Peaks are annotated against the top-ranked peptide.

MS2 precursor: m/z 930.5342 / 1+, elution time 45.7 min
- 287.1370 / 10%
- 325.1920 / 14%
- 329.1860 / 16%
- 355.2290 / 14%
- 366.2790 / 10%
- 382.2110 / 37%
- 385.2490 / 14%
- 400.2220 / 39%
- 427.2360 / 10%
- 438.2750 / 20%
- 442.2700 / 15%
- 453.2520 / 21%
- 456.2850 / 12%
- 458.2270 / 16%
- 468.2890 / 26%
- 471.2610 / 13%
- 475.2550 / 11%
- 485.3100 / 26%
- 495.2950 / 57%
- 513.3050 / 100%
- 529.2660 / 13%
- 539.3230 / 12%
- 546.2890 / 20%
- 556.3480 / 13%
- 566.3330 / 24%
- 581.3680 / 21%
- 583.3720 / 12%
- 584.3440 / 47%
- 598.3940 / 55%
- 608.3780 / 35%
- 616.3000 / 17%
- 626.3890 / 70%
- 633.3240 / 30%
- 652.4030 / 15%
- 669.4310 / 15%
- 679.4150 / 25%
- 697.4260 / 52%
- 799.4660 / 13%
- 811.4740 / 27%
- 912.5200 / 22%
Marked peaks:
475.2550,y5+
546.2890,y6+
633.3240,y7+
385.2490,b4+
456.2850,b5+
513.3050,b6+
626.3890,b7+
697.4260,b8+
811.4740,b9+
287.1370,y3-H2O+
400.2220,y4-H2O+
458.2270,y5-NH3+
529.2660,y6-NH3+
616.3000,y7-NH3+
438.2750,b5-H2O+
495.2950,b6-H2O+
608.3780,b7-H2O+
679.4150,b8-H2O+
485.3100,a6+
598.3940,a7+
669.4310,a8+
912.5200,prec-H2O+
329.1860,int LSAG
Sequence: ALLSAGLANT
Probability correct: 99%
Other contenders: none
PTMs: none | Explained intensity: 69% | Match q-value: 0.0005 | From protein: Mucin-6 (MUC6, Q6W4X9) | Protein's organism: Homo sapiens | Precursor neutral mass: 929.527 Da | Order taken from the database: A1-L3

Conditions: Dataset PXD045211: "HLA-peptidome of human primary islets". Organism of origin: Homo sapiens. Sample details: material: pancreatic islets; clinical group: non-diabetic donor; treatment: none (untreated); extract: HLA class I-bound peptides (W6/32 immunoprecipitation). Digestion: none; peptides measured without protease treatment. For these measurements the instrument was timsTOF SCP.